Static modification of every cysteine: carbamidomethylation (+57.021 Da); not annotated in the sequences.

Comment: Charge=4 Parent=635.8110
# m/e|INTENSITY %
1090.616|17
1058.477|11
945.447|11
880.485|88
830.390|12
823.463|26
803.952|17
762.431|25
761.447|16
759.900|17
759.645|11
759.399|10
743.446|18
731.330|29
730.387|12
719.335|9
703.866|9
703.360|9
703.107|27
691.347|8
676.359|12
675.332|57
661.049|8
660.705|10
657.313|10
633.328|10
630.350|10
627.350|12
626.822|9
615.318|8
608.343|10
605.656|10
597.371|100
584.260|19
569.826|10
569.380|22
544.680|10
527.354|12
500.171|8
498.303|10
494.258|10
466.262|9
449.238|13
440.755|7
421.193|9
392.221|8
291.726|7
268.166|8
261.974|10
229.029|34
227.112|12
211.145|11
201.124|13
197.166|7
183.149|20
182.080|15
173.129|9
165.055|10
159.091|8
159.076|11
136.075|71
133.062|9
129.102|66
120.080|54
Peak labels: imm(F) = 120.080 | imm(Y) = 136.075 | b2-NH3 = 211.145 | y2 = 227.112 | y4 = 421.193 | b5 = 527.354 | y5 = 584.260 | y6 = 731.330 | b7-H2O = 743.446 | b7 = 761.447 | y7 = 830.390 | y9 = 1058.477
Sequence: KVVTVFSVADGYSENNVFYGHHA (confidence 90%)
Calculated mass: 2539.2132 Da
Precursor error: +0.7 ppm
Cleavages seen: 8 of 22
Species: Homo sapiens
Precursor neutral mass: 2539.215 Da

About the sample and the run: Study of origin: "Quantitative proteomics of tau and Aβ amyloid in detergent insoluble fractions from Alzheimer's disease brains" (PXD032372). Organism: Homo sapiens. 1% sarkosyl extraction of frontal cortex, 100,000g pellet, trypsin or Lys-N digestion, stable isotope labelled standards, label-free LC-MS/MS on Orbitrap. Experimental condition: material: frontal cortex; clinical group: Alzheimer's disease. Peptides were produced with Lys-N as the protease. The instrument in this experiment was Orbitrap Eclipse; ions were fragmented by HCD.